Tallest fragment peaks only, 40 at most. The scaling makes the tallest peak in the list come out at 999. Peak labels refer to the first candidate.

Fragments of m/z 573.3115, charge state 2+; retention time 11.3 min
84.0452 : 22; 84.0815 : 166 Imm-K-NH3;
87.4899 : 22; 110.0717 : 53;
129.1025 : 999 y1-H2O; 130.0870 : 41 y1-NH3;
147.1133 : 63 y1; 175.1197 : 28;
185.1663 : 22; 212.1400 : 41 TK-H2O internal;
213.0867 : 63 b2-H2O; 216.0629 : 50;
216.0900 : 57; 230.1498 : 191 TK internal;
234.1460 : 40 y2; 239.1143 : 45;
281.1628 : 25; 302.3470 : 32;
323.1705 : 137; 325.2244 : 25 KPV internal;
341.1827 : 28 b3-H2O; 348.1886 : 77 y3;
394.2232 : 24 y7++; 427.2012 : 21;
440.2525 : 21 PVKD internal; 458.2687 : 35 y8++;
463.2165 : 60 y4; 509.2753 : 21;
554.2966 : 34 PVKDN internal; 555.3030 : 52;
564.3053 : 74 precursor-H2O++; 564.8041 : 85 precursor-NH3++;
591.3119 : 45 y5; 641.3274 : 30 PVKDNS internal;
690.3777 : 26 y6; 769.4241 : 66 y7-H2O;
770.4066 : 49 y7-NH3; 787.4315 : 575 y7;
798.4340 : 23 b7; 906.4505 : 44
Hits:
1) (ac)-STKPVKDNSK, probability 0.99
PTMs: acetylation on the N-terminus; Formula: C48H84N14O18; Precursor error: -0.3 ppm; Neutral mass: 1144.608 Da

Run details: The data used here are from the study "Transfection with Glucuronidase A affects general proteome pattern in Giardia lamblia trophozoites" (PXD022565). Organism of origin: Giardia duodenalis assemblage B. Conditions of this sample: strain: WBC6; material: trophozoites; genotype: wild type (untransfected); medium: modified TYI-S-33. The proteins underwent trypsin digestion. Instrument used: Q Exactive HF. Fragmentation used: HCD.